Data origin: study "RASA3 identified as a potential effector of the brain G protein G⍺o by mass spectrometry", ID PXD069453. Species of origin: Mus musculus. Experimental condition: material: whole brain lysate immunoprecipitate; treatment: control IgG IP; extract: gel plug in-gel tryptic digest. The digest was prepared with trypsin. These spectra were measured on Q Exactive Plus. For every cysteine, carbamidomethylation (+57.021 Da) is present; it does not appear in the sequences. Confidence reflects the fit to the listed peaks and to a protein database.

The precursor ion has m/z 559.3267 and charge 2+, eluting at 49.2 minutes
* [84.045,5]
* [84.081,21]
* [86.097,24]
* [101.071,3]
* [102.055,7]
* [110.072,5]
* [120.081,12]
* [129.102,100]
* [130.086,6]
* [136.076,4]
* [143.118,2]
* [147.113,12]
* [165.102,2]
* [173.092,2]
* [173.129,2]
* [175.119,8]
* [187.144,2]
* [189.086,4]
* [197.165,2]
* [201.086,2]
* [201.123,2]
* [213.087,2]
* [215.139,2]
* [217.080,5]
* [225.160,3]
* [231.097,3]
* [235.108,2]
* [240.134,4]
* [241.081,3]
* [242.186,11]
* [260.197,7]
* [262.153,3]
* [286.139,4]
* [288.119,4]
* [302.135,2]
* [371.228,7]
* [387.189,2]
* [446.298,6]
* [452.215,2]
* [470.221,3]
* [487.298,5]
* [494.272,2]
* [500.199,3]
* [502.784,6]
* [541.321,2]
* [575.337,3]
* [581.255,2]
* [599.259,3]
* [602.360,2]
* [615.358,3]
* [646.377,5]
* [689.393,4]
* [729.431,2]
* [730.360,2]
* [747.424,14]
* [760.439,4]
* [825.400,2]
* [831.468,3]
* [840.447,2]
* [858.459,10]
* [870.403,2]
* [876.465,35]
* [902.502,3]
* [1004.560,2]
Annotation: 84.045 E-18 immonium; 84.081 K-17 immonium; 86.097 L/I immonium; 102.055 E immonium; 129.102 y1-18; 130.086 y1-17; 147.113 y1; 225.160 b2-17; 242.186 b2; 260.197 y2; 288.119 internal-AES; 302.135 internal-ETA; 371.228 b3; 387.189 internal-AESV; 446.298 y4; 494.272 y9-17(2+); 502.784 y9(2+); 575.337 y5; 646.377 y6; 747.424 y7; 840.447 b8-18; 858.459 b8; 876.465 y8; 1004.560 y9
Peptide: LKETAESVLK
Match confidence: secure
Also possible: none
Elemental formula: C49H88N12O17; Calculated mass: 1116.6390 Da; Share of listed intensity explained: 70%; Cleavages seen: 8 of 9; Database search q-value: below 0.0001; Protein match: Heat shock 70 kDa protein 4 (Hspa4, Q61316); Protein positions: 125-134; Species: Mus musculus; Observed mass: 1116.639 Da